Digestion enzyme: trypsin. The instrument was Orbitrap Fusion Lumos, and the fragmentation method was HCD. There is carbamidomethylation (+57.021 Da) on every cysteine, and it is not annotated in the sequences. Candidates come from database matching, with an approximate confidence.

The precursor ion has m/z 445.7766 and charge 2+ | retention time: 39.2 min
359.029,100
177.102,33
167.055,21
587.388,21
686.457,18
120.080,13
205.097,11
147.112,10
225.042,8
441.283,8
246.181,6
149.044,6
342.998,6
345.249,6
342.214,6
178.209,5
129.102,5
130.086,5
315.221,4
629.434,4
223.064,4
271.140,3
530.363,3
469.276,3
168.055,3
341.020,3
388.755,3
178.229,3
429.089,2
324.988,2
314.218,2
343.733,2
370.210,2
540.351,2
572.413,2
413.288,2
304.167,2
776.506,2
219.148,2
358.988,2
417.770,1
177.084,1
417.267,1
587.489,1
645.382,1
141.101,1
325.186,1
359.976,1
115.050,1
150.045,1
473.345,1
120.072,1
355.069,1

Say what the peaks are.
177.102 = a2, 587.388 = y4, 686.457 = y5, 120.080 = imm F, 205.097 = b2, 147.112 = y1, 441.283 = internal-VK(gg)V, 246.181 = y2, 345.249 = y3, 129.102 = y1-18, 130.086 = y1-17, 343.733 = y5^2, 540.351 = internal-VK(gg)VV, 304.167 = b3, 417.770 = y6^2 13C, 417.267 = y6^2, 645.382 = b5

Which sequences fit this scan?
#1 GFVK(gg)VVK: 99%

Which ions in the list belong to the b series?
b2, b3 and b5.

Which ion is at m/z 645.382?
You are looking at b5 at m/z 645.382, which corresponds to the first 5 residues (GFVKV), charge 1+.

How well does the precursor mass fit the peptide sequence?
Calculation gives m/z 445.7765, hence an error of +0.1 ppm.